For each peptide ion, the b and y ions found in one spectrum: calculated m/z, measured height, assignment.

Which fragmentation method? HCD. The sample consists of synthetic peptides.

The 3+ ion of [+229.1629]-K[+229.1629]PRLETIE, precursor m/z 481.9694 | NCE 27
148.060 74 y1
261.145 14 y2
294.218 28 b1^2+
420.795 7 b3^2+
541.858 14 b5^2+
592.382 62 b6^2+
648.924 100 b7^2+
857.473 14 y7

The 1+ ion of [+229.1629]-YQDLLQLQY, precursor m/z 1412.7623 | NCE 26
393.234 5 b1
521.292 10 b2
636.319 44 b3
749.403 39 b4
862.487 68 b5
990.546 100 b6
1020.536 2 y8
1103.630 91 b7
1231.688 73 b8

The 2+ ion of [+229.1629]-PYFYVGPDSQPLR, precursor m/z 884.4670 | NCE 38
175.119 29 y1
288.203 1 y2
327.223 2 b1
385.256 18 y3
490.286 36 b2
513.314 5 y4
600.346 100 y5
637.355 44 b3
715.373 2 y6
800.418 43 b4
812.426 7 y7
869.448 22 y8
899.486 26 b5
956.508 14 b6
968.516 13 y9
1131.579 13 y10
1168.588 9 b8
1255.620 3 b9
1278.648 9 y11
1383.678 3 b10
1441.711 4 y12
1593.815 3 b12

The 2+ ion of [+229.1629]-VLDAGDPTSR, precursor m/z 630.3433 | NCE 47
175.119 35 y1
262.151 8 y2
329.239 31 b1
363.199 3 y3
442.323 9 b2
460.251 100 y4
557.350 33 b3
628.387 5 b4
685.408 7 b5
703.337 6 y7
800.435 18 b6

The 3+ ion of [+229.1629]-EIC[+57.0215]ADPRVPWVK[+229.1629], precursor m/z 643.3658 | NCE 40
331.215 10 y3^2+
359.213 31 b1
376.276 19 y1
379.742 3 y4^2+
472.297 12 b2
475.344 13 y2
507.327 2 y6^2+
555.853 100 y7^2+
632.328 13 b3
661.423 9 y3
703.365 8 b4
758.476 33 y4
818.392 64 b5
857.545 8 y5

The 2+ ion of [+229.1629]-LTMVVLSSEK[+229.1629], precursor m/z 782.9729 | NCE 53
343.254 97 b1
376.276 22 y1
444.302 100 b2
505.318 4 y2
575.342 53 b3
592.350 4 y3
674.411 22 b4
679.382 5 y4
773.479 5 b5
792.466 2 y5

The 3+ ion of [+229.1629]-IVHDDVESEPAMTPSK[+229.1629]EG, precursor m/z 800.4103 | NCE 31
290.194 3 b3^2+
343.254 6 b1
347.708 6 b4^2+
373.716 18 y5^2+
405.221 64 b5^2+
424.240 3 y6^2+
442.323 6 b2
454.756 26 b6^2+
519.277 44 b7^2+
562.340 6 y3
562.793 25 b8^2+
573.805 15 y9^2+
579.382 6 b3
627.314 29 b9^2+
649.372 10 y4
675.841 20 b10^2+
694.409 6 b4
711.359 16 b11^2+
746.425 100 y5
809.435 15 b5
847.472 28 y6
908.504 10 b6
978.513 15 y7
1037.547 16 b7
1049.550 8 y8
1124.578 6 b8
1146.603 39 y9
1253.621 21 b9
1362.677 3 y11

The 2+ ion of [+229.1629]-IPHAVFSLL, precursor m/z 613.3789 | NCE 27
245.186 13 y2
324.705 73 b4^2+
332.218 5 y3
343.254 14 b1
374.239 100 b5^2+
447.774 83 b6^2+
479.286 11 y4
491.290 100 b7^2+
547.832 22 b8^2+
577.366 13 b3
578.355 5 y5
648.403 16 b4
649.392 5 y6
747.471 24 b5
883.504 3 y8
894.540 6 b6
981.572 3 b7

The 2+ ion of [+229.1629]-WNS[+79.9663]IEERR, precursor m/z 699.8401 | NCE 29
175.119 100 y1
331.220 25 y2
416.250 13 b1
460.263 15 y3
530.292 23 b2
589.305 5 y4
702.389 11 y5
939.417 5 b5
1068.460 6 b6
1224.561 8 b7

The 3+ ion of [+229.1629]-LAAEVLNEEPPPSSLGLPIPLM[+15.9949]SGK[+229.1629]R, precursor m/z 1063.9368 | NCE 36
175.119 4 y1
295.203 2 y3^2+
338.719 1 y4^2+
343.254 12 b1
414.291 13 b2
517.305 12 y7^2+
589.398 2 y3
614.371 52 b4
622.373 14 y9^2+
676.430 4 y4
678.915 2 y10^2+
707.426 3 y11^2+
713.440 69 b5
763.968 1 y12^2+
807.484 1 y13^2+
823.466 1 y5
826.524 50 b6
899.527 5 y15^2+
940.567 28 b7
948.053 19 y16^2+
996.579 34 y17^2+
1033.603 16 y7
1069.609 40 b8
1146.687 2 y8
1182.643 3 y20^2+
1198.652 100 b9
1243.739 28 y9
1295.704 7 b10
1356.823 2 y10
1413.845 7 y11
1526.929 2 y12
1613.961 1 y13
1700.993 1 y14
1798.046 4 y15
1895.099 3 y16
1992.151 1 y17

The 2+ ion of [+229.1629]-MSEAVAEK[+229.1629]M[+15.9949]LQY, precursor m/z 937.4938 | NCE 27
361.211 29 b1
577.285 43 b3
648.322 29 b4
652.868 29 b8^2+
726.386 29 b9^2+
747.391 43 b5
782.928 43 b10^2+
818.428 29 b6
846.957 100 b11^2+
927.517 29 y5
947.471 43 b7
1127.597 29 y7

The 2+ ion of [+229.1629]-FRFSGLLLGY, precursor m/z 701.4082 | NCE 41
182.081 54 y1
239.103 37 y2
352.187 3 y3
377.239 6 b1
412.734 49 b5^2+
469.276 75 b6^2+
525.819 61 b7^2+
533.340 9 b2
582.361 14 b8^2+
610.871 6 b9^2+
635.376 5 y6
680.408 3 b3
767.440 4 b4
824.462 43 b5
937.546 100 b6
1050.630 42 b7
1163.714 3 b8
1220.735 2 b9

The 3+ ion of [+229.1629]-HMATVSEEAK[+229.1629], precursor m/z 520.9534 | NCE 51
184.118 5 b1^2+
249.638 12 b2^2+
285.157 6 b3^2+
335.681 2 b4^2+
367.229 100 b1
376.276 26 y1
447.313 25 y2
498.270 38 b2
569.307 25 b3
576.355 10 y3
670.354 9 b4
705.398 2 y4
792.430 3 y5

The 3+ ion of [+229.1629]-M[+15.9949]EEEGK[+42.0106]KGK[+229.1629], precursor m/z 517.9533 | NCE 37
281.200 15 y3^2+
366.252 8 y4^2+
376.276 20 y1
377.206 2 b1
394.763 17 y5^2+
433.297 100 y2
459.285 8 y6^2+
506.248 2 b2
523.806 2 y7^2+
561.392 38 y3
588.327 4 y8^2+
635.291 5 b3
764.333 5 b4
788.519 2 y5
821.355 3 b5
991.460 6 b6